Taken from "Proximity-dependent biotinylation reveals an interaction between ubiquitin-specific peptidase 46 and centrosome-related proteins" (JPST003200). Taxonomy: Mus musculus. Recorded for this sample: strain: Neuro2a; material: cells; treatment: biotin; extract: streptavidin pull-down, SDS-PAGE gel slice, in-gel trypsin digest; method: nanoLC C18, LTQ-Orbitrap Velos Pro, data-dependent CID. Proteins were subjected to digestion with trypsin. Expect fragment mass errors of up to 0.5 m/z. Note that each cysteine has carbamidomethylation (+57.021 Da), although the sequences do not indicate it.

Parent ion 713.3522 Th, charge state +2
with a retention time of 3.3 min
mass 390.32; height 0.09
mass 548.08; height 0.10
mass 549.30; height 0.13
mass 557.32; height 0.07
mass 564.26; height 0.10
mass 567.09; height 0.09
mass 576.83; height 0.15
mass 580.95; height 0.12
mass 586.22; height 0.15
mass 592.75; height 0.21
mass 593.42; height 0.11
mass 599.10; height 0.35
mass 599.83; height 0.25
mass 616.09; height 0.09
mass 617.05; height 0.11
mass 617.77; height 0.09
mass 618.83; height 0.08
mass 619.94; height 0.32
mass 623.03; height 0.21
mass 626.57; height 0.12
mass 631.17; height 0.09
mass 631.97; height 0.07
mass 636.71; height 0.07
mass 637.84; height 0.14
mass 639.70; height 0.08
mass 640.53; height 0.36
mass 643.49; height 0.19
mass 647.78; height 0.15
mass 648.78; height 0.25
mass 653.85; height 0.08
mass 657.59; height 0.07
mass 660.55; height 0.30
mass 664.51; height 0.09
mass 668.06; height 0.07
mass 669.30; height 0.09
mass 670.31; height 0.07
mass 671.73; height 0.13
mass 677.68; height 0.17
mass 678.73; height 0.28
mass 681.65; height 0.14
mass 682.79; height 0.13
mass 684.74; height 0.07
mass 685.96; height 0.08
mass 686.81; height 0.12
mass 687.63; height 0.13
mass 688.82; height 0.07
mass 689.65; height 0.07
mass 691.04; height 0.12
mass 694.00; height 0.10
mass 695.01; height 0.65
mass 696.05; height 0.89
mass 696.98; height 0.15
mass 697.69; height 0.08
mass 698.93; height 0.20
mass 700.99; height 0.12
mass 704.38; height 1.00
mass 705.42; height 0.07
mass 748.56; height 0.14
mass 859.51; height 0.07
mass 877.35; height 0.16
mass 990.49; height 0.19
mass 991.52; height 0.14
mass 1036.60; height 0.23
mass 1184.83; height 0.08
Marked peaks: 390.32 = y3; 549.30 = b5; 640.53 = b11++; 704.38 = precursor-H2O++; 748.56 = y6; 859.51 = y7-H2O; 877.35 = y7; 990.49 = y8; 991.52 = y8 13C; 1036.60 = b9; 1184.83 = y10
Possible peptides:
#1 LQGHLENEDKDK	confident, 99%
PTMs: none; Chemical formula: C59H96N18O23; Precursor error: +0.2 ppm; Share of listed intensity explained: 24%; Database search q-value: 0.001; Protein: Biotin--protein ligase (Hlcs, Q920N2); Residues whose order the peaks leave open: L1-Q2, G3-H4, N7-D9, K10-D11